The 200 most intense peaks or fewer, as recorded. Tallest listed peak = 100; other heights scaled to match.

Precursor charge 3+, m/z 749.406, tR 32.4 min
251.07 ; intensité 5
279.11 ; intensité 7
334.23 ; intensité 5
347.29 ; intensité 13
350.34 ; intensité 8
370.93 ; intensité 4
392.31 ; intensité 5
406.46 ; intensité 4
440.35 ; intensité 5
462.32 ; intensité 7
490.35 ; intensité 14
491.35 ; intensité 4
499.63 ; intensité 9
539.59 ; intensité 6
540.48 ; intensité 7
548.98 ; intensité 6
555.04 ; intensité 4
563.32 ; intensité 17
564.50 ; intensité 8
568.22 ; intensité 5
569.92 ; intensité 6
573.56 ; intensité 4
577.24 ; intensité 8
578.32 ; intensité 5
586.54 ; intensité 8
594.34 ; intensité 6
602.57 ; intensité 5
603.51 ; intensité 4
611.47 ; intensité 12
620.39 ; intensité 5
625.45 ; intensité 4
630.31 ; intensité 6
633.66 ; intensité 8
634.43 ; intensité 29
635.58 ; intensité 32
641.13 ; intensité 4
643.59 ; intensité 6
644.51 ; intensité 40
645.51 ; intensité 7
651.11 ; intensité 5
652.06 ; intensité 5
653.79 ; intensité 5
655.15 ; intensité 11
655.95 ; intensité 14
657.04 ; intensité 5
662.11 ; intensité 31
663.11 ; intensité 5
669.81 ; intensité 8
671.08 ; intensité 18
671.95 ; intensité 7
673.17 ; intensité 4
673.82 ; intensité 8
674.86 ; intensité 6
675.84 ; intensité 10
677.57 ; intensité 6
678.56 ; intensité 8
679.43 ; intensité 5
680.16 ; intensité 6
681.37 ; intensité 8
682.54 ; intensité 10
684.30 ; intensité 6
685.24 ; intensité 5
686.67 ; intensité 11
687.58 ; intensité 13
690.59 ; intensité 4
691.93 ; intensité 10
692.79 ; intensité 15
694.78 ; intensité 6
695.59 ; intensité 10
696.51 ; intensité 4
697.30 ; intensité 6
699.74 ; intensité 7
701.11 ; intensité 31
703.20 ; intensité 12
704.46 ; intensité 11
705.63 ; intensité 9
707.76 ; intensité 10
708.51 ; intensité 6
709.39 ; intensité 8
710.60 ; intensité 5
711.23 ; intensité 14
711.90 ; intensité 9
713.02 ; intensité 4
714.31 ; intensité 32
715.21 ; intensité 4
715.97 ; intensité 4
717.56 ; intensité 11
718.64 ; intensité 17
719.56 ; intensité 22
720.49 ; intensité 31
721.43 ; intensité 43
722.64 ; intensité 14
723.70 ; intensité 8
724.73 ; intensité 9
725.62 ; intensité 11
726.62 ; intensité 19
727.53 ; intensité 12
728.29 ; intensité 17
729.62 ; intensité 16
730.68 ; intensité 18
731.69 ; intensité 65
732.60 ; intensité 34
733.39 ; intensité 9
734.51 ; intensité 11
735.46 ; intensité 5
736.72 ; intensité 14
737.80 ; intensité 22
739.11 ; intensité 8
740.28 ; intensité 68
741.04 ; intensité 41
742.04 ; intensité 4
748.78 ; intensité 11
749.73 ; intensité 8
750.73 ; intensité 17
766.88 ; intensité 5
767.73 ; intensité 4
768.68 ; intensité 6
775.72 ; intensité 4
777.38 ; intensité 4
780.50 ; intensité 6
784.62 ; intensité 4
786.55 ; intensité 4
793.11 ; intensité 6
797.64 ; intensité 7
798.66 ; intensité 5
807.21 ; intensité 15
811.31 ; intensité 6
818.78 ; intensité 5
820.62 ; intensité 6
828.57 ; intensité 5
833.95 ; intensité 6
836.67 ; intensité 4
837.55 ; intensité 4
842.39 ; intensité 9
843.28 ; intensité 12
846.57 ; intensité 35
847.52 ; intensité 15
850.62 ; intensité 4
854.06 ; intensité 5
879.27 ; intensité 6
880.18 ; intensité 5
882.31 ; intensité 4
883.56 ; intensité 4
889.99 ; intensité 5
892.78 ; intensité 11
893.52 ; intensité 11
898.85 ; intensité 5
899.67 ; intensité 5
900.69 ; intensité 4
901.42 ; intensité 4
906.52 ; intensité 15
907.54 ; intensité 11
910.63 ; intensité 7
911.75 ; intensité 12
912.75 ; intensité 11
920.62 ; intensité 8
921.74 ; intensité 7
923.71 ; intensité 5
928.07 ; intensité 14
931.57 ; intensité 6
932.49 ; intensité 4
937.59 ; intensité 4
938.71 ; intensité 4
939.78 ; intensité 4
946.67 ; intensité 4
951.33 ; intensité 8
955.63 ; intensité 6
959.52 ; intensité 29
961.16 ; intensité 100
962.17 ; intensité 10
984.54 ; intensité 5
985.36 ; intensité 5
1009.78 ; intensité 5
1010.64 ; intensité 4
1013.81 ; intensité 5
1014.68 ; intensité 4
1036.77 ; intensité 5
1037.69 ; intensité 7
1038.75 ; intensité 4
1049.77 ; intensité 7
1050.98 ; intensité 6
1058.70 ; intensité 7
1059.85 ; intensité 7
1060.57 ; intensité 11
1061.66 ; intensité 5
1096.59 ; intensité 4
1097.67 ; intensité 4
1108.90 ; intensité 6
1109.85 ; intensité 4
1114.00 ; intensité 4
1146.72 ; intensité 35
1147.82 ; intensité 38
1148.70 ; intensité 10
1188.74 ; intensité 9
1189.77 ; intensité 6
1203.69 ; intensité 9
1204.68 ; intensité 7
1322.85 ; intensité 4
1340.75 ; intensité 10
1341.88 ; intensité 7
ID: DYLATRPNEKVLVIATDTAR (99%)
Formula: C98H164N28O32; Matched intensity: 19%; Order taken from the database: D1-Y2, T5-R6, P7-N8, V13-I14, T18-R20
Ions assigned:
b11^2 644.51
y8 846.57
b11-H2O^2 635.58
b12^2 701.11
b6 720.49
y9 959.52
y6 634.43
y5 563.32
y8 M+1 847.52
b14^2 807.21
y17^2 928.07
y3 347.29
y16^2 892.78
b9 1060.57
y15^2 or b15^2 842.39
b10 1188.74
y4 462.32
y10 1058.70
b2 279.11
b8 931.57
b10 M+1 1189.77
b3 392.31
b9 M+1 1061.66
y8-H2O 828.57
b8 M+1 932.49

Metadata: organism=Staphylococcus aureus. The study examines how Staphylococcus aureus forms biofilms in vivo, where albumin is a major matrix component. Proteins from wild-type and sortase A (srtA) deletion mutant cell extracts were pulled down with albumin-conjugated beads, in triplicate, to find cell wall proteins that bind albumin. Recorded for this sample: genotype: wild type; treatment: albumin bait; extract: albumin pull-down. Enzyme: trypsin. Acquired on LTQ Orbitrap Elite with CID. Fragment m/z values are accurate only to about 0.5.